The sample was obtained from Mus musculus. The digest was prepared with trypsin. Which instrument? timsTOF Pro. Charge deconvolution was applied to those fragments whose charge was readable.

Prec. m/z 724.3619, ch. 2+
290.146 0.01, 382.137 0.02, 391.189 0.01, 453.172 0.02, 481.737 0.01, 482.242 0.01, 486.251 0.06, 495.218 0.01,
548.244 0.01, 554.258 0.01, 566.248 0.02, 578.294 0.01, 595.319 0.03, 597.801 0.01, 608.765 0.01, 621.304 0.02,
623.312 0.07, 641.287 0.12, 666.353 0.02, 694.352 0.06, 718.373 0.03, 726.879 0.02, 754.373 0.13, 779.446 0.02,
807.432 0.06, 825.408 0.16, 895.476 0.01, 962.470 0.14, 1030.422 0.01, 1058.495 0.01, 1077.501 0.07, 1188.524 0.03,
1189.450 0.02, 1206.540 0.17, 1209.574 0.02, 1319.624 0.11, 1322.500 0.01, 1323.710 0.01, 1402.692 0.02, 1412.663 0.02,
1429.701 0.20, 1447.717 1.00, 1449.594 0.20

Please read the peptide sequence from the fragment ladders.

The neutral mass is 1446.709 Da for the 2+ precursor at m/z 724.3619.

y series, C-terminal end first, starting from the mass of water plus a proton (19.018):
y2 290.146: +271.128 = maybe D + R; order not shown
y3 391.189: +101.043 = T
y4 554.258: +163.069 = Y
y5 641.287: +87.029 = S
y6 754.373: +113.086 = L/I
y7 825.408: +71.035 = A
y8 962.470: +137.062 = H
y9 1077.501: +115.031 = D
y10 1206.540: +129.039 = E
y11 1319.624: +113.084 = L/I
From the end of the y ladder to the whole peptide (MH+): 128.09 = K

b ladder, read from the N-terminal end, beginning with a proton (1.007):
b ion 486.251: +485.244 = residues not identified by this step
b ion 623.312: +137.061 = H
b ion 694.352: +71.040 = A
b ion 807.432: +113.080 = L/I

These steps get as far as KLEDHALSYT<gap 271.128>, leaving the gaps open. Read L as L or I.

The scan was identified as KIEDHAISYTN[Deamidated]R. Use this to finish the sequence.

N[Deamidated]R weighs 271.128, for the gap of 271.128.
Total: 1446.710 Da calculated, 1446.709 Da from the precursor.

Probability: 99%
Peak labels:
mz,ion
290.15,y2
391.19,y3
554.26,y4
641.29,y5
754.37,y6
825.41,y7
962.47,y8
481.74,y8^2
1077.50,y9
1206.54,y10
1319.62,y11
486.25,b4
623.31,b5
694.35,b6
807.43,b7
1188.52,y10-H2O
595.32,a5
666.35,a6
779.45,a7
1447.72,parent
382.14,int EDH
453.17,int EDHA
495.22,int IEDH
482.24,y8^2 iso1